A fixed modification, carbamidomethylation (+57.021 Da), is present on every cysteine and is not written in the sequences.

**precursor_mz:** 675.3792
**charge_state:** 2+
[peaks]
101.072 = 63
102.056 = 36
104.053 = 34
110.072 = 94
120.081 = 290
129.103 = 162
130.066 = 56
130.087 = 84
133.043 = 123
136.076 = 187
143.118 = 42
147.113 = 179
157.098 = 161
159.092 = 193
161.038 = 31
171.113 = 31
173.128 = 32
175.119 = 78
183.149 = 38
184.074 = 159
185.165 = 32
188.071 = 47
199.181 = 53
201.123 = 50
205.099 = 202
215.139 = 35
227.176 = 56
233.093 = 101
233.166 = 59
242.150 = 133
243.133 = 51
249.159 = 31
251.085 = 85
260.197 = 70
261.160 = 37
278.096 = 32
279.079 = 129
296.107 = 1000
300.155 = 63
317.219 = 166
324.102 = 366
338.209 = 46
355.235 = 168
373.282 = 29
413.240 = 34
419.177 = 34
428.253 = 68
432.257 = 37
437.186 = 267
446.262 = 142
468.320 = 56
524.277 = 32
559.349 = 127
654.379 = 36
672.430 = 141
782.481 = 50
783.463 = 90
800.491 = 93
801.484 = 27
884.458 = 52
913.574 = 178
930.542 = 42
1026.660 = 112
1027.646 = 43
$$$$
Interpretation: CYLLQLLEGLK
ID confidence: 99%
Modified residues: only the fixed ones; Calculated mass: 1348.7425 Da; Explained intensity: 66%; Backbone bonds with an ion: 9 of 10; Source protein: Serine/threonine-protein kinase bur1 (stk-1, Q871M9); Protein positions: 150-160; Neutral mass: 1348.744 Da; Order not fixed by the main ion series: C1-Y2
Ions assigned: a(2) at 296.11 | b(2) at 324.10 | b(3) at 437.19 | imm(Y) at 136.08 | y(1) at 147.11 | y(8) at 913.57 | int. LLQ at 355.24 | y(3) at 317.22 | y(1)-H2O at 129.10 | y(4) at 446.26 | y(6) at 672.43 | int. LQ at 242.15 | y(5) at 559.35 | a(1) at 133.04 | y(9) at 1026.66 | y(7) at 800.49 | y(7)-NH3 at 783.46 | y(1)-NH3 at 130.09 | y(2) at 260.20 | y(4)-H2O at 428.25 | int. LEG at 300.16 | imm(Q) at 101.07 | int. LL at 227.18 | int. LLQL at 468.32 | int. LL-CO at 199.18 | int. LE at 243.13 | y(7)-H2O at 782.48 | int. GL-CO at 143.12 | imm(E) at 102.06 | int. LE-CO at 215.14 | int. LLEG at 413.24 | b(3)-H2O at 419.18 | int. GL at 171.11

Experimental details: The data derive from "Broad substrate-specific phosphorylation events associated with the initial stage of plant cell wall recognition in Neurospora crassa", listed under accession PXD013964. The sample is from Neurospora crassa. Conditions of this sample: strain: FGSC 2489; genotype: wild type; medium: Vogel's salts, pre-grown on 2% sucrose; treatment: D-galacturonic acid + L-rhamnose; dose: 1 mM each; time: 2 minute. Proteins were proteolysed with trypsin. The instrument in this experiment was Q Exactive.